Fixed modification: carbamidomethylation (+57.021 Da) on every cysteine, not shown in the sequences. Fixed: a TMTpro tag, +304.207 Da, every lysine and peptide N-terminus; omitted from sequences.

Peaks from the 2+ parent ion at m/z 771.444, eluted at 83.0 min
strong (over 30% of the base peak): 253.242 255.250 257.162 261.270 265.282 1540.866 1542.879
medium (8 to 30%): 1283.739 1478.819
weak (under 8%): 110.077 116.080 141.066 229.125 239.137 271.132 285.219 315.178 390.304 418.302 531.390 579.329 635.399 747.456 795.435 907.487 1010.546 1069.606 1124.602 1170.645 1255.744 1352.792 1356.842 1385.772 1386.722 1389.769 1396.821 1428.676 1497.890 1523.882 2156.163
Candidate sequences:
1. IISECPSK - high, 90%
Elemental formula: C55[13C]14H118N12[15N]4O20S
Marked peaks:
mz,ion
390.304,a1
418.302,b1
531.390,b2
635.399,y3
747.456,b4
795.435,y4
907.487,b5
1124.602,y7

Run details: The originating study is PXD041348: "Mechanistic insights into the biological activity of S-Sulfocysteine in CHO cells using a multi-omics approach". Biological source: Cricetulus griseus. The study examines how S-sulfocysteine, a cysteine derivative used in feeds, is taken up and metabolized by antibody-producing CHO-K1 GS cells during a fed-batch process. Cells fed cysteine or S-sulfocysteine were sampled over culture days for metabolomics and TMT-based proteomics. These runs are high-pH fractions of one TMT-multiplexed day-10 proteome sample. Experimental condition: run type: fraction series; strain: CHO-K1 GS; material: cells; extract: tryptic peptides, high pH reversed-phase fraction; fraction: fraction 3. Proteolysis: trypsin. Data were collected on timsTOF Pro.